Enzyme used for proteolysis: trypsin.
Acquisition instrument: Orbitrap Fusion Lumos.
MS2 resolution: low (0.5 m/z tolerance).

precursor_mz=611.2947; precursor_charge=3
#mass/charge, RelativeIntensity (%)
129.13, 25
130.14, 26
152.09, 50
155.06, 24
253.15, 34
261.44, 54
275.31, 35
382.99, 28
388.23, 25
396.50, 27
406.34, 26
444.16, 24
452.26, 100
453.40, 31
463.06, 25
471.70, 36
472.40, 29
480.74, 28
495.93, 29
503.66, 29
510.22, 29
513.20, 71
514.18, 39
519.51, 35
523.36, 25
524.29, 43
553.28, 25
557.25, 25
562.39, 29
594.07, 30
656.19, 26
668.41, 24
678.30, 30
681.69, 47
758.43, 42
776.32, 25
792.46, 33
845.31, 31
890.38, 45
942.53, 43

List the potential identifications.
LRLS[+79.9663]PENPSNTHMQK
How sure: secure, 99%
Competing matches: nothing close

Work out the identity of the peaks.
b4-H3PO4: 452.26
b7: 890.38
y8: 942.53
y6: 758.43
y8++: 471.70
y2: 275.31
b7-H3PO4: 792.46
b4-H3PO4 isotope: 453.40
y7: 845.31
b6-H3PO4: 678.30
y1-NH3: 130.14
y3: 406.34
y1-H2O: 129.13
y3-H2O: 388.23
b6: 776.32

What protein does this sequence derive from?
Probable serine/threonine-protein kinase HSL1 (HSL1, P34244), residues 1217 to 1231.

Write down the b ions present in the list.
b6 and b7.

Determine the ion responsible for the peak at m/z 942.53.
The ion y8 accounts for m/z 942.53: the last 8 residues (PSNTHMQK), charge 1+.

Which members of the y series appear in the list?
y2, y3, y6, y7 and y8.